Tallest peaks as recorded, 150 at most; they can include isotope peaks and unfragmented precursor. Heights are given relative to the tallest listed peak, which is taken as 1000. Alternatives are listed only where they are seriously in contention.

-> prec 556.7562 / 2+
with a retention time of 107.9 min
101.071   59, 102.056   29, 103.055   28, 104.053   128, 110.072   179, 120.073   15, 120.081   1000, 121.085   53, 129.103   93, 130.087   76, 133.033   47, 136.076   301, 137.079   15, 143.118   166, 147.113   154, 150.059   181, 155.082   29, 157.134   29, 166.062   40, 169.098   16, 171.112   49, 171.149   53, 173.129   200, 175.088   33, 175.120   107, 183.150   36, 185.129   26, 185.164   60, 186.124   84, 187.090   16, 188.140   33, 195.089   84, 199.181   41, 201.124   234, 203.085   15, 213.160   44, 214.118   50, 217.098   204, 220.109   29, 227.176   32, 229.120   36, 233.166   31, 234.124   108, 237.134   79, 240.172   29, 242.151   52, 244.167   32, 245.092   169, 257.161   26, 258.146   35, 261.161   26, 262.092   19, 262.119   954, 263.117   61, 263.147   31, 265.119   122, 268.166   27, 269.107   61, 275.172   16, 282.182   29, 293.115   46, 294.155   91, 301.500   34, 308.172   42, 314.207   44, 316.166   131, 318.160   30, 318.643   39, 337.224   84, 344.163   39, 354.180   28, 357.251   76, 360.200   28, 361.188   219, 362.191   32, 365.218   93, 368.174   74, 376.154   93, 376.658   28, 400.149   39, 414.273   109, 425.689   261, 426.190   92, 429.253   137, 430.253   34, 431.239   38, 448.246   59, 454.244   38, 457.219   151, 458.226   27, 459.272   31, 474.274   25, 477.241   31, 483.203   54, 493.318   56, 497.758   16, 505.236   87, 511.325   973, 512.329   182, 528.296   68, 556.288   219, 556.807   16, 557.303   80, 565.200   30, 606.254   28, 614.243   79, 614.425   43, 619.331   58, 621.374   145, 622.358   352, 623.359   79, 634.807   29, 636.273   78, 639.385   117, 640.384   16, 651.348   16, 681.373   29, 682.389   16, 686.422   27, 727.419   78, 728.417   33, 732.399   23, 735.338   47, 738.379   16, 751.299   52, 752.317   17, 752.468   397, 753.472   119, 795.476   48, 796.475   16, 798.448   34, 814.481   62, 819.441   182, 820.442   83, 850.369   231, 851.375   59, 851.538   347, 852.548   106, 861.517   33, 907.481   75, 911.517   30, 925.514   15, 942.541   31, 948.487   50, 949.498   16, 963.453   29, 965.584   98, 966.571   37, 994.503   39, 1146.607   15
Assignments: 150.059 y(1)+ +M, 263.147 y(2)+ +L, 477.241 y(4)+ +VD, 237.134 b(2)+ +VH, 368.174 b(3)+ +M, 505.236 b(4)+ +H, 636.273 b(5)+ +M, 318.643 b(5)++, 735.338 b(6)+ +V, 850.369 b(7)+ +D, 425.689 b(7)++, 963.453 b(8)+ +L, 104.053 immonium M, 110.072 immonium H, 426.190 b(7)++ iso1, 851.375 b(7)+ iso1
Shortlist:
1) VHMHMVDLM (fair)
Observed mass: 1111.498 Da

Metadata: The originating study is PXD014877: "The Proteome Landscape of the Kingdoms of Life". Recorded for this sample: organism: Gallus gallus; fraction: high-pH fraction 7. Digestion of the proteins employed trypsin. Instrument: Q Exactive; fragmentation: HCD.